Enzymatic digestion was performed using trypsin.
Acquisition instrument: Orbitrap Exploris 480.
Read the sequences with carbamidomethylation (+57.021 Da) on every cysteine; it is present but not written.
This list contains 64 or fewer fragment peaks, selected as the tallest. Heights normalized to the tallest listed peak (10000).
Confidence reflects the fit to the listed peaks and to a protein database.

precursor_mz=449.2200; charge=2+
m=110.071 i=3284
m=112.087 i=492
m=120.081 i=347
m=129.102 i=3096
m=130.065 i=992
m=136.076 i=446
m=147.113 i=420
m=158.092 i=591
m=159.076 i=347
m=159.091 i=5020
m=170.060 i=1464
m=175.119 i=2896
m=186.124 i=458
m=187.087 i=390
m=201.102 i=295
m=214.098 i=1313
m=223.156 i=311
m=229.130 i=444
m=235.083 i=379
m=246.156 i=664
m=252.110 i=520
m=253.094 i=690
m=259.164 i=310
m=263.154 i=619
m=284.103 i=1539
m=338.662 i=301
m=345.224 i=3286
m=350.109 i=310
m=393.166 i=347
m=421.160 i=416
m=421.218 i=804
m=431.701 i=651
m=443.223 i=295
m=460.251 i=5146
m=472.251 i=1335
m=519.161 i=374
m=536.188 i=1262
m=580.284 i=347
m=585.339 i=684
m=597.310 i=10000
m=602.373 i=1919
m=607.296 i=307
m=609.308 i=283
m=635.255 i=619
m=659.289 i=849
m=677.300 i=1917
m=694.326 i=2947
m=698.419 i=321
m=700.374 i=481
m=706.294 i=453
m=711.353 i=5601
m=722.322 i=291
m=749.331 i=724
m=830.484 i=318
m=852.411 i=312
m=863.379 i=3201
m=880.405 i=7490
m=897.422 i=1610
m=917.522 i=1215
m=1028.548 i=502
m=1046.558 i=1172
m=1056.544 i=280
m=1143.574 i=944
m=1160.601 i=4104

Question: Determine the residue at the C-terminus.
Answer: Residue: arginine (R).

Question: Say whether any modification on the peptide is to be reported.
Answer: Modifications to report: none.

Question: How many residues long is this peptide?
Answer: It has 7 residues.

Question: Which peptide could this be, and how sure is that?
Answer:
1) WNHDVAR | 0.99

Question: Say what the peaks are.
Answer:
110.071,Imm-H
112.087,Imm-R-NH3
158.092,y1-NH3
159.091,Imm-W
175.119,y1
229.130,y2-NH3
246.156,y2
252.110,internal NH
253.094,internal HD
284.103,b2-NH3
345.224,y3
421.160,b3-NH3
443.223,y4-NH3
460.251,y4
536.188,b4-NH3
580.284,y5-NH3
597.310,y5
635.255,b5-NH3
694.326,y6-NH3
706.294,b6-NH3
711.353,y6

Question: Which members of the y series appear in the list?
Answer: y1, y2, y3, y4, y5 and y6.

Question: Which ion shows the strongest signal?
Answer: At m/z 597.310: y5, corresponding to the last 5 residues (HDVAR), charge 1+.

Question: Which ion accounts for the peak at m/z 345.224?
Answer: m/z 345.224: y3, the last 3 residues (VAR), charge 1+.